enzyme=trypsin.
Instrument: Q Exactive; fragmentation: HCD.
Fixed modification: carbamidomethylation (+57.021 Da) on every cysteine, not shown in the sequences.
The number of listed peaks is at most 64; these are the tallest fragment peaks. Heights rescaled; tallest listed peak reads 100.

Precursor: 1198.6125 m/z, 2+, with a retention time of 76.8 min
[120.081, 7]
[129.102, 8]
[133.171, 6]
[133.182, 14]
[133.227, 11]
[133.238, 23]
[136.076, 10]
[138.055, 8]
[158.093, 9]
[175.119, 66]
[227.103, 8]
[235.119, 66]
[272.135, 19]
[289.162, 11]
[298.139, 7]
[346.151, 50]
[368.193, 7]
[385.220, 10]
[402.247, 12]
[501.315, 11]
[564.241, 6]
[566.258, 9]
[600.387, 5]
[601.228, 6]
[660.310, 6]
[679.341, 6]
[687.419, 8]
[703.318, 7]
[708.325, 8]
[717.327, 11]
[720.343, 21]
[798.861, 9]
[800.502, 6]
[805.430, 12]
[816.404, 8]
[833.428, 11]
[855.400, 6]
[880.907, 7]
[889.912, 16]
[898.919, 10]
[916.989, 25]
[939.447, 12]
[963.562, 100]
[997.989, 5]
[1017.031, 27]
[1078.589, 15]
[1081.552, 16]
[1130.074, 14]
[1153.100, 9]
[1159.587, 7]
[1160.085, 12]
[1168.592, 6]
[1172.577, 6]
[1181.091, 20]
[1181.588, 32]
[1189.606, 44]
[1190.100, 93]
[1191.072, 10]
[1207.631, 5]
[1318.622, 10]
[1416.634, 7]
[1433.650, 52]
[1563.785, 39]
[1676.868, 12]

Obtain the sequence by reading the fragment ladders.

The precursor's neutral mass is 2395.210 Da, given m/z 1198.6125 and charge 2+.

y series, C-terminal end first, starting from the mass of water plus a proton (19.018):
y1 175.119: +156.101 = R
y2 289.162: +114.043 = N
y3 402.247: +113.085 = L/I
y4 501.315: +99.068 = V
y5 600.387: +99.072 = V
y6 687.419: +87.032 = S
y7 800.502: +113.083 = L/I
y8 963.562: +163.060 = Y
y9 1078.589: +115.027 = D
y10 1207.631: +129.042 = E
y(n) 1563.785: +356.154 = residues left unassigned
y(n) 1676.868: +113.083 = L/I
How far from the last y ion to MH+? 719.35 = residues left unassigned

With a proton (1.007) as the starting point, the b ladder from the N-terminus reads:
b2 235.119: +234.112 = perhaps A + Y, or F + S, or H + P (order unknown)
b(n) 564.241: +329.122 = residues left unassigned
b(n) 720.343: +156.102 = R
b(n) 833.428: +113.085 = L/I
b(n) 1318.622: +485.194 = residues left unassigned
b(n) 1433.650: +115.028 = D

Together the steps give [234.112 Da][329.122 Da]RL[356.154 Da]EDYLSVVLNR, with each open stretch written as its mass. L = Leu or Ile.

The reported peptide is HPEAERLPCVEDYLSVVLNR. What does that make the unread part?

HP weighs 234.112, for the gap of 234.112.
EAE weighs 329.122, for the gap of 329.122.
PC(+57.02)V weighs 356.152, for the gap of 356.154.
Calculated mass 2395.195 Da; observed 2395.210 Da.

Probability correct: 99%
Fragment assignments: 136.076: Imm-Y, 158.093: y1-17, 175.119: y1, 227.103: internal PE, 235.119: b2, 272.135: y2-17, 289.162: y2, 298.139: internal PEA, 346.151: b3-18, 385.220: y3-17, 402.247: y3, 501.315: y4, 564.241: b5, 600.387: y5, 601.228: internal PCVED, 687.419: y6, 703.318: b6-17, 708.325: b12-18^2, 717.327: b12^2, 720.343: b6, 798.861: b13^2, 800.502: y7, 805.430: a7, 816.404: b7-17, 833.428: b7, 855.400: b14^2, 889.912: b15-18^2, 898.919: b15^2, 916.989: y15^2, 939.447: b16-18^2, 963.562: y8, 997.989: b17^2, 1017.031: y17^2, 1078.589: y9, 1081.552: y18^2, 1130.074: y19^2, 1189.606: p-18^2, 1190.100: p-17^2, 1207.631: y10, 1318.622: b11, 1416.634: b12-17, 1433.650: b12, 1563.785: y13, 1676.868: y14